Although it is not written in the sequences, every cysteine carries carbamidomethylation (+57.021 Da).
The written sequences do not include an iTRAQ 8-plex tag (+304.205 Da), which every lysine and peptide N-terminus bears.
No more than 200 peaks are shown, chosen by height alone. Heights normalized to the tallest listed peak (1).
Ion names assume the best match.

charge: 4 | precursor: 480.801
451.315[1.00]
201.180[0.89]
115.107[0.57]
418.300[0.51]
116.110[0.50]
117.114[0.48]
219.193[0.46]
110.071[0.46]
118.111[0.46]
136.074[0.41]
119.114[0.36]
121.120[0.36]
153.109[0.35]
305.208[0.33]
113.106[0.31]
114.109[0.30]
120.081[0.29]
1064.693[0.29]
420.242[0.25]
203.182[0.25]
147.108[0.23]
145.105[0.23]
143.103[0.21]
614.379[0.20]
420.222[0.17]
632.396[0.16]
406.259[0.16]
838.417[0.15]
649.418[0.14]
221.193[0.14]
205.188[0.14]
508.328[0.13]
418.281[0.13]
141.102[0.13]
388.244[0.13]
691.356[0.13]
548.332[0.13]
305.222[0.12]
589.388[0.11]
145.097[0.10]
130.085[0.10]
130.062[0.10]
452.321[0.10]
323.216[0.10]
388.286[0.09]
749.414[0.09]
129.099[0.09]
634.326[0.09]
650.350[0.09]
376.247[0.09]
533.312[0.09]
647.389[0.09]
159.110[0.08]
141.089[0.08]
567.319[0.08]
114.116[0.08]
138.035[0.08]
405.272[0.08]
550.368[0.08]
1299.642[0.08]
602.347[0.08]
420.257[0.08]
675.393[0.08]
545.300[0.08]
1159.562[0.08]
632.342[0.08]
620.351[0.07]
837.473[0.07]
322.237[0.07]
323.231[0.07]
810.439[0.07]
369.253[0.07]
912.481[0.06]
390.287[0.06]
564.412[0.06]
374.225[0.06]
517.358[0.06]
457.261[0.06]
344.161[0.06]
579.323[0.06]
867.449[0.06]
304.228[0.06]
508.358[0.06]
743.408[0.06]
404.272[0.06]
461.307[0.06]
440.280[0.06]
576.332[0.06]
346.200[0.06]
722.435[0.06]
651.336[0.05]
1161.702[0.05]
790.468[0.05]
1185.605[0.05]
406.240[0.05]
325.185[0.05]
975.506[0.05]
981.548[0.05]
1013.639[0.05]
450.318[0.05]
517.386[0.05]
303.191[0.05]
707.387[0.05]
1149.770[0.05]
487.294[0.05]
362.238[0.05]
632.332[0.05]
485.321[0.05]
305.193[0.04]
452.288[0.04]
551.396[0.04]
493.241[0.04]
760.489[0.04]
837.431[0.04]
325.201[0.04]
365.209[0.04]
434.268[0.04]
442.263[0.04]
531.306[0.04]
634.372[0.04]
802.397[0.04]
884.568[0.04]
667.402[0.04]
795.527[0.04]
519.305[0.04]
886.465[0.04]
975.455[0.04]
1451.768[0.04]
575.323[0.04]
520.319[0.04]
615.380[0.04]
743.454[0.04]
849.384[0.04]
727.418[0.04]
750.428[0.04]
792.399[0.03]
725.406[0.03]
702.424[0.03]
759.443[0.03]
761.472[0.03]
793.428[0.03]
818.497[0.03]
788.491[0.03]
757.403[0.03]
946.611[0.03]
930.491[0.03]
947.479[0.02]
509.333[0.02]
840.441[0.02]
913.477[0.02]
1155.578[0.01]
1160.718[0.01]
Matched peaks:
* 451.32 = y1 +K
* 614.38 = y2 +Y
* 743.41 = y3 +E
* 702.42 = y6++ +DKL
* 418.30 = b1 +I
* 517.36 = b2 +V
* 632.40 = b3 +D
* 1064.69 = b4 +K
* 589.39 = b5++ +L
* 725.41 = y3-H2O
* 420.24 = y4-NH3++
* 760.49 = int VDKL
* 136.07 = immonium Y
* 113.11 = reporter
* 114.11 = reporter
* 114.12 = reporter
* 115.11 = reporter
* 116.11 = reporter
* 117.11 = reporter
* 118.11 = reporter
* 119.11 = reporter
* 121.12 = reporter
* 452.32 = y1 M+1
* 615.38 = y2 M+1
Top candidate: IVDKLEYK
Match probability: 0.99
Other candidates: n/a
Modifications: only the fixed ones | Theoretical neutral mass: 1919.1860 Da | Explained intensity: 37% | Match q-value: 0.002

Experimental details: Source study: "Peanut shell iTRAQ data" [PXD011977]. The sample was taken from Arachis hypogaea. Recorded for this sample: run type: fraction series; material: shell; extract: high-pH reversed-phase peptide fraction; itraq channels: mixed treatment conditions. Digestion: trypsin. Run on TripleTOF 5600.